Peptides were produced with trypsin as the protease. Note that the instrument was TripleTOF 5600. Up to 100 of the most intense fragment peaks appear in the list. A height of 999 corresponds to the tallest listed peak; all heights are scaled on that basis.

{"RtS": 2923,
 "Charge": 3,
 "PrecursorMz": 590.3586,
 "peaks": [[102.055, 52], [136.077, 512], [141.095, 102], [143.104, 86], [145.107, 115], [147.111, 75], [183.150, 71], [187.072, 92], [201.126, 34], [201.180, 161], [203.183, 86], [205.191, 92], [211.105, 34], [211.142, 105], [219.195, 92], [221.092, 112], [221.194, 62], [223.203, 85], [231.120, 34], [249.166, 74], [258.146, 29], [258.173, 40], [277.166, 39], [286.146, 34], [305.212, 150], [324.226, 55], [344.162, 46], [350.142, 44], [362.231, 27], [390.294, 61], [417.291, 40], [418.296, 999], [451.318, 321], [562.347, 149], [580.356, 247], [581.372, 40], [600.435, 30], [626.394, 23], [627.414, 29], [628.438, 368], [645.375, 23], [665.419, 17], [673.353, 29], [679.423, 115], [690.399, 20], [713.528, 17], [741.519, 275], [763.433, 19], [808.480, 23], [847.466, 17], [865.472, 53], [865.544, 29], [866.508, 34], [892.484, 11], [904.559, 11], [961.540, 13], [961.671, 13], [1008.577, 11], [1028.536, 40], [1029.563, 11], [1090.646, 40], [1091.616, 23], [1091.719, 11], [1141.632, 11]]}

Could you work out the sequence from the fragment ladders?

The precursor appears at m/z 590.3586 with charge 3+; its neutral mass is 1768.054 Da.

Beginning at water plus a proton (19.018), read the y ions from the C-terminus:
y1 451.318: +432.300 = K(+304.21)
y2 580.356: +129.038 = E
y3 679.423: +99.067 = V
y4 808.480: +129.057 = E
y(n) 1141.632: +333.152 = a gap that could be F + W
Mass difference, last y ion to MH+: 627.43 = an open gap

b fragments, read from the N-terminus, starting with one proton (1.007):
b1 418.296: +417.289 = L/I with the terminal +304.21
b3 628.438: +210.142 = a gap that could be L/I + P
b4 741.519: +113.081 = L/I
b(n) 1090.646: +349.127 = a gap that could be W + Y
Difference between MH+ less water and the last b ion: 660.40 = an open gap

Between the cleavages of b 741.519 and y 808.480, by the precursor mass: 220.07 = a gap that could be G + Y

These steps get as far as [+304.2054]-L{210.142}L{220.07}EVEK[+304.2054], leaving the gaps open. Leu and Ile weigh the same, so both are written L.

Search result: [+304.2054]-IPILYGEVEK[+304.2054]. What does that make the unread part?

- PI: calculated 210.137, observed 210.142
- YG: calculated 220.085, observed 220.07
The whole peptide comes to 1768.060 Da, against 1768.054 measured.

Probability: 0.99
Interpreted peaks:
451.318  y1
580.356  y2
679.423  y3
808.480  y4
1028.536  y6
1141.632  y7
418.296  b1
628.438  b3
741.519  b4
1090.646  b7
562.347  y2-18
600.435  a3
187.072  int(GE)
221.092  int(YG)
324.226  int(PIL)
673.353  int(PILYGE)
102.055  E immonium
136.077  Y immonium
305.212  intact tag